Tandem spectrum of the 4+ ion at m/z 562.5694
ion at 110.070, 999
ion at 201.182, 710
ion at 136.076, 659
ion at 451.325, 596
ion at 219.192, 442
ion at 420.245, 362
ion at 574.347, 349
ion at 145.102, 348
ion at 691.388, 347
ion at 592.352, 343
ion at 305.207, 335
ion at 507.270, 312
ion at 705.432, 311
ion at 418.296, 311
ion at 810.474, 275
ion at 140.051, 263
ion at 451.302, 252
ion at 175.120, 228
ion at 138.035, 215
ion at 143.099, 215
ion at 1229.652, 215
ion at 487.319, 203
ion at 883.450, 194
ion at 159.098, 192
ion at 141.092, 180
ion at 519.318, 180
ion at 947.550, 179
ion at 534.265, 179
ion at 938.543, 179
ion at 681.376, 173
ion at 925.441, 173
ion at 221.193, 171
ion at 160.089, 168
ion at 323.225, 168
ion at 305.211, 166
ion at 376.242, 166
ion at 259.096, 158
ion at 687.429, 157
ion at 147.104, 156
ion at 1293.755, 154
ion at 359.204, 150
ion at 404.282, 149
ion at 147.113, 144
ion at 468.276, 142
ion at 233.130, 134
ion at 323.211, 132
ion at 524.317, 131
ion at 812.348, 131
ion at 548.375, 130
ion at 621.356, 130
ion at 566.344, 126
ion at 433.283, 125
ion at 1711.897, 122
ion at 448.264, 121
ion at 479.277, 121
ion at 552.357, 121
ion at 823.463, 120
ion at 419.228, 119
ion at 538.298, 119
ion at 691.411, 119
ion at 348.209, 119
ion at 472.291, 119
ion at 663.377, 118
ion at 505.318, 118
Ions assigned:
175.120 y1 +R
472.291 y4 +PIS
810.474 y8
947.550 y9 +H
420.245 b1 +(itraq8)-D
507.270 b2 +S
691.388 b4 +LA
479.277 a2
592.352 a3
110.070 imm. H
136.076 imm. Y
Leading candidate: (itraq8)-DSLAVYPLHHGLAPPISR
Posterior probability: 0.90
PTMs: an iTRAQ 8-plex tag on the N-terminus; Calculated monoisotopic mass: 2246.2478 Da; Error: +0.3 ppm; Intensity explained: 27%; Cleavages seen: 7 of 17; Neutral mass: 2246.248 Da; Stretches of unproven order: L3-A4, V5-H9, G11-P14, P15-S17

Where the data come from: Taxon: Arachis hypogaea. Experimental condition: run type: fraction series; material: shell; extract: high-pH reversed-phase peptide fraction; itraq channels: mixed treatment conditions. The digesting enzyme was trypsin. The mass spectrometer was TripleTOF 5600.